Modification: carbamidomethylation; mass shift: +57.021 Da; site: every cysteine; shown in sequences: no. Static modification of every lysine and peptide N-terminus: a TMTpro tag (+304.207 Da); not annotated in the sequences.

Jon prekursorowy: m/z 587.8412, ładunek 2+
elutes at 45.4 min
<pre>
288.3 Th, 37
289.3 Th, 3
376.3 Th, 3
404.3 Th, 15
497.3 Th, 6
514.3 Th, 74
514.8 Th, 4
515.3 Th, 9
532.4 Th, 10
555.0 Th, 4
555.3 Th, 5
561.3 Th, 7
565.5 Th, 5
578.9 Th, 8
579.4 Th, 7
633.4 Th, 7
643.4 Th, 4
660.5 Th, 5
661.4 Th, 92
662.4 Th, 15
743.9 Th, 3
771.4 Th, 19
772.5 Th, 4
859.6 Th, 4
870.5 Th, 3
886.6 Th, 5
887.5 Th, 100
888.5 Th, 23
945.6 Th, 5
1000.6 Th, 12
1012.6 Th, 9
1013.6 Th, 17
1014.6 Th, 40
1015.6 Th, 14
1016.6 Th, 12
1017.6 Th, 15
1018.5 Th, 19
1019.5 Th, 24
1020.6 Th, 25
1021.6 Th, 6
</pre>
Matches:
1) VQEPELR (0.99)
Elemental formula: C45[13C]7H88N12[15N]2O16 | Precursor mass error: +0.0 ppm | Matched intensity: 64% | Cleavages seen: 5 of 6 | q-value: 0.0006 | Neutral mass: 1173.668 Da
Fragment annotation:
- y2, 288.3
- a1, 376.3
- b1, 404.3
- y4-NH3, 497.3
- y4, 514.3
- b2, 532.4
- parent-H2O²⁺, 578.9
- a3, 633.4
- b3, 661.4
- b3 13C, 662.4
- y6, 771.4
- y6 13C, 772.5
- a5, 859.6
- b5-NH3, 870.5
- b5, 887.5
- b5 13C, 888.5
- b6, 1000.6

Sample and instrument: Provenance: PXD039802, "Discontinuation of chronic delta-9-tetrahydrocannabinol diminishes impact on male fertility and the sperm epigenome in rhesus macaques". Taxon: Macaca mulatta. Sample conditions: run type: fraction series; material: seminal fluid; mixed conditions: pre-THC, moderate THC, heavy THC and post-discontinuation samples plus pooled reference. The digesting enzyme was trypsin. The data come from Orbitrap Fusion. Low-resolution MS/MS; allow 0.5 m/z on fragment masses.